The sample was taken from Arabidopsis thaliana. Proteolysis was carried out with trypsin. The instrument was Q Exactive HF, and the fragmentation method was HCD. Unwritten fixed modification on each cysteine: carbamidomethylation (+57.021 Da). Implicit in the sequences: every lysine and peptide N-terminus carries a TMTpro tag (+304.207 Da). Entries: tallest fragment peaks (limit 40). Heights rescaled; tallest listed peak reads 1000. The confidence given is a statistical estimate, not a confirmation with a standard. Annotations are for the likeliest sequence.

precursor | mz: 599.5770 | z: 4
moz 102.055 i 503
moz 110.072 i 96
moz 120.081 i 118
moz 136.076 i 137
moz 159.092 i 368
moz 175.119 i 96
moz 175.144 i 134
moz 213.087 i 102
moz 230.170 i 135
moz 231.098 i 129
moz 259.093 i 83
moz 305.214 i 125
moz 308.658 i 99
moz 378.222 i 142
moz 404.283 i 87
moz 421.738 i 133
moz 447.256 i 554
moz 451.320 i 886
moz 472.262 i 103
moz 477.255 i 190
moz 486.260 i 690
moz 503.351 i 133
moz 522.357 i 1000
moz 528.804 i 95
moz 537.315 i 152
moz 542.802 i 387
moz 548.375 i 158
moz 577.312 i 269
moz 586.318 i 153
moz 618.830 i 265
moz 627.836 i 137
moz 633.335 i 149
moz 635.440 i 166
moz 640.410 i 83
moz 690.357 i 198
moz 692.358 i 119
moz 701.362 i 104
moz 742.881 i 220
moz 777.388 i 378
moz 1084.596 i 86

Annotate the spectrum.
  451.320 y1
  522.357 y2
  635.440 y3
  404.283 b1
  503.351 b2
  640.410 b3
  378.222 b4++
  421.738 b5++
  486.260 b6++
  1084.596 b7
  542.802 b7++
  586.318 b8++
  701.362 b10++
  477.255 b6-H2O++
  577.312 b8-H2O++
  627.836 b9-H2O++
  692.358 b10-H2O++
  742.881 b11-H2O++
  213.087 int TE-H2O
  231.098 int TE
  259.093 int EE
  102.055 immonium E
  110.072 immonium H
  305.214 tag ion

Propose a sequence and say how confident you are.
VVHDSELSTETEEIAK
Estimated probability: 0.99

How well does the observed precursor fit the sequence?
The theoretical value, m/z 599.5767, yields a relative error of +0.6 ppm.

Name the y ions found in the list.
y1, y2 and y3.

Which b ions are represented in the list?
b1, b2, b3, b4, b5, b6, b7, b8 and b10.